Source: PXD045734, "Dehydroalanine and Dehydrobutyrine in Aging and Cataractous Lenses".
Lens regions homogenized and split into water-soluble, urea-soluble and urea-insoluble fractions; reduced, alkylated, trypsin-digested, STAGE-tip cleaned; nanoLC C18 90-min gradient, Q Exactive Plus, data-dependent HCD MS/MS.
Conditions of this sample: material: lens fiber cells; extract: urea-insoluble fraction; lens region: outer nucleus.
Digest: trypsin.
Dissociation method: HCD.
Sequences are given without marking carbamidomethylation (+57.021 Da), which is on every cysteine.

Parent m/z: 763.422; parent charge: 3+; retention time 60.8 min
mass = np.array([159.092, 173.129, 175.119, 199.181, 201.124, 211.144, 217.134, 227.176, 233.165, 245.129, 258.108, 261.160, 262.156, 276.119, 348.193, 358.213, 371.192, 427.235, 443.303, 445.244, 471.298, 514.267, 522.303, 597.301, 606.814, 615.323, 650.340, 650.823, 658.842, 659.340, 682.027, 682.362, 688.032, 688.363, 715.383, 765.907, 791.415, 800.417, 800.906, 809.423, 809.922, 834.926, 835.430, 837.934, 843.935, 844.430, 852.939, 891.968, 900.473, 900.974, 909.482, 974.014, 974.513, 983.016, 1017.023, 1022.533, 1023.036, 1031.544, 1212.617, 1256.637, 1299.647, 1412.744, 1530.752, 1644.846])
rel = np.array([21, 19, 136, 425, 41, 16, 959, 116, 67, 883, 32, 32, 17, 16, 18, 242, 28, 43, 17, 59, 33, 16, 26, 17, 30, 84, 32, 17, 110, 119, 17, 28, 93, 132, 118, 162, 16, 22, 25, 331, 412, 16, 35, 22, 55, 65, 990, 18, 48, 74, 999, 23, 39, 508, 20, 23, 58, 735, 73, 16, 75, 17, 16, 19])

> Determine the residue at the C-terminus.
R = arginine.

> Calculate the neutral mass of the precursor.
From (m/z − 1.00728) × 3 we get 2287.244 Da.

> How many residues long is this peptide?
A total of 19 residues.

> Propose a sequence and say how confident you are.
1) LLPFLSSTISPYYRQSLFR (99%)

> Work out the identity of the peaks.
internal LS-CO = 173.129 | y1 = 175.119 | a2 = 199.181 | internal LS = 201.124 | internal LP = 211.144 | internal PF-CO = 217.134 | b2 = 227.176 | internal FL-CO = 233.165 | internal PF = 245.129 | internal SST-H2O = 258.108 | internal FL = 261.160 | internal SST = 276.119 | internal FLS = 348.193 | internal LPF = 358.213 | a4 = 443.303 | internal PFLS = 445.244 | b4 = 471.298 | y4 = 522.303 | y9-NH3^2 = 606.814 | y9^2 = 615.323 | y10^2 = 658.842 | y10^2+i = 659.340 | y17^3 = 688.032 | y17^3+i = 688.363 | y11^2 = 715.383 | y12^2 = 765.907 | y13-H2O^2 = 800.417 | y13-NH3^2 = 800.906 | y13^2 = 809.423 | y13^2+i = 809.922 | y14-H2O^2 = 843.935 | y14-NH3^2 = 844.430 | y14^2 = 852.939 | y15-H2O^2 = 900.473 | y15-NH3^2 = 900.974 | y15^2 = 909.482 | y16-H2O^2 = 974.014 | y16-H2O^2+i = 974.513 | y16^2 = 983.016 | y17-H2O^2 = 1022.533 | y17-NH3^2 = 1023.036 | y17^2 = 1031.544 | y9-NH3 = 1212.617 | y10-NH3 = 1299.647 | y11-NH3 = 1412.744